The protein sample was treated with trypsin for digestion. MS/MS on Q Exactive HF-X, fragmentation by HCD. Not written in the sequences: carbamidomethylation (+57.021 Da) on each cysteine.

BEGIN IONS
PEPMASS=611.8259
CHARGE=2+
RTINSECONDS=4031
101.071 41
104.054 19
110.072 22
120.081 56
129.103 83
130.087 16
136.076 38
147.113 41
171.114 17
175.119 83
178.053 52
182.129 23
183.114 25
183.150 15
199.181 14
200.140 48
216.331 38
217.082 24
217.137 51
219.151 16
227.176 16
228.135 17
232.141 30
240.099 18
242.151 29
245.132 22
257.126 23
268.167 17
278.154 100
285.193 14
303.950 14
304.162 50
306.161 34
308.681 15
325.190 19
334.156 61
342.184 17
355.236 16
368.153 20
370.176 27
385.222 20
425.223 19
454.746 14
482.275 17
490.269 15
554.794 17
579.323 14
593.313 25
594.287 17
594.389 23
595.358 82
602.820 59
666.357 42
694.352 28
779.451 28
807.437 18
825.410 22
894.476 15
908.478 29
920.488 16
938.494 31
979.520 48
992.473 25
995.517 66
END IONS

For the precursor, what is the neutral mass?
1221.637 Da, calculated as (m/z − 1.00728) × 2.

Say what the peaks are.
  175.119 y1
  995.517 y8
  602.820 p-H2O++
  200.140 a2
  666.357 y5
  101.071 a1
  136.076 Y immonium
  908.478 y7
  779.451 y6
  228.135 b2
  454.746 y7++
  579.323 y4

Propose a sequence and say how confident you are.
QVSELSQLYR
P(correct): 99%
Could also be: none close
Probably mixed in: MLATLFKDER, charge 2, m/z 612.33; its peaks: b2 245.132, y2 304.162, y5 694.352, y6 807.437, b8 920.488, y8 979.520